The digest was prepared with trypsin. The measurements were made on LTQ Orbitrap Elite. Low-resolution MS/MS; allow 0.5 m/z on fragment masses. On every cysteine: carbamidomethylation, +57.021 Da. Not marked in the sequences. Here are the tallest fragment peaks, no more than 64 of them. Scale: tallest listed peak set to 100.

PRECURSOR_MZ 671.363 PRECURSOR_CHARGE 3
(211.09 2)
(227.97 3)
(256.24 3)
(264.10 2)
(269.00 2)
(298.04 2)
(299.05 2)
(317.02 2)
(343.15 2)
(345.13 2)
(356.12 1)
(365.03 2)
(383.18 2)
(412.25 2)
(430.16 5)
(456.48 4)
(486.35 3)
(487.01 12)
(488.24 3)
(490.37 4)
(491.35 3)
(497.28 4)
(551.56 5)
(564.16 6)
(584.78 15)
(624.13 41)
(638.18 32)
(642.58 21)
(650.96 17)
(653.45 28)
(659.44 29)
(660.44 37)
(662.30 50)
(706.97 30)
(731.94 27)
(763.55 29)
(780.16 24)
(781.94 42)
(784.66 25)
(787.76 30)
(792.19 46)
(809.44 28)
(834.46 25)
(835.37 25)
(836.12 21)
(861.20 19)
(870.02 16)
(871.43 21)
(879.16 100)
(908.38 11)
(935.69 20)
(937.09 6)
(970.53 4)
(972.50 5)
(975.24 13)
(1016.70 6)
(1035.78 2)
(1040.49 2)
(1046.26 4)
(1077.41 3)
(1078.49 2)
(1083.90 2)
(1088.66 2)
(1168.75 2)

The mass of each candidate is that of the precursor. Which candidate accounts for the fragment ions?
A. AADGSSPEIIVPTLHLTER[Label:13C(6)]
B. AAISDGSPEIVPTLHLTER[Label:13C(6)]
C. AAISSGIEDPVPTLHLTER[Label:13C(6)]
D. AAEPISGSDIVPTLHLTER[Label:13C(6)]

Candidate C: AAISSGIEDPVPTLHLTER[Label:13C(6)].

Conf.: 99%
Marked peaks: {"y16++": 879.16, "y14++": 792.19, "y17+++": 624.13, "y12++": 706.97, "y13++": 763.55, "y11++": 642.58, "y17++": 935.69, "y16-H2O++": 870.02, "y10++": 584.78, "y8++ or b6": 487.01, "y8": 972.50, "b5": 430.16, "b3": 256.24, "b5-H2O": 412.25, "b4": 343.15, "b11": 1040.49, "y10": 1168.75}